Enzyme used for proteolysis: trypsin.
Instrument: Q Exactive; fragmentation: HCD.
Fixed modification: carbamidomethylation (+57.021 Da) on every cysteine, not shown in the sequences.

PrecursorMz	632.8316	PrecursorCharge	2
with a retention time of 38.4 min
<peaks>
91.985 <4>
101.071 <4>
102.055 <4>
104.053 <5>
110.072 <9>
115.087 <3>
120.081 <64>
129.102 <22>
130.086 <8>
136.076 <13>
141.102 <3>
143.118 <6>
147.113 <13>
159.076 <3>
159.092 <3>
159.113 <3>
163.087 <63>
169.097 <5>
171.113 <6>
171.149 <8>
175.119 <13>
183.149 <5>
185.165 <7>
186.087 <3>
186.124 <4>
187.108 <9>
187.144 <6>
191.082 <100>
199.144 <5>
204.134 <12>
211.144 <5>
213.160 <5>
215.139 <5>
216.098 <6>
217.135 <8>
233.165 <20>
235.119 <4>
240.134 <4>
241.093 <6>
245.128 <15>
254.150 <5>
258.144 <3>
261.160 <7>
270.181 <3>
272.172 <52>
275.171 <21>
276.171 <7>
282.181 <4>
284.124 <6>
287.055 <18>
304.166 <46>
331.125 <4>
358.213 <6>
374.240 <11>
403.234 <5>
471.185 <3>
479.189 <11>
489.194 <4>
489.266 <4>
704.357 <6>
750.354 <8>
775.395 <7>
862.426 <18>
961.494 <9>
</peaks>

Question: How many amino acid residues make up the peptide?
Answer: It has 12 residues.

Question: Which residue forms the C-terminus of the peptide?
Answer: K, lysine.

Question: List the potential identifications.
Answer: [Carbamyl]-FIVSANTDVAGK
Estimated confidence: 90%

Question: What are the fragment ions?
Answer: 120.08 (F immonium); 129.10 (y(1)-H2O); 130.09 (y(1)-NH3); 143.12 (int(VA-CO)); 147.11 (y(1)); 159.08 (int(SA)); 163.09 (a(1)); 171.11 (int(VA)); 185.17 (int(IV-CO)); 186.09 (int(AN)); 186.12 (y(2)-H2O); 187.11 (y(2)-NH3); 191.08 (b(1)); 204.13 (y(2)); 213.16 (int(IV)); 216.10 (int(NT)); 258.14 (y(3)-NH3); 275.17 (y(3)); 276.17 (a(2)); 304.17 (b(2)); 331.13 (int(NTD)); 374.24 (y(4)); 403.23 (b(3)); 489.27 (y(5)); 704.36 (y(7)); 775.40 (y(8)); 862.43 (y(9)); 961.49 (y(10))

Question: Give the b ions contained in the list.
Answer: b1, b2 and b3.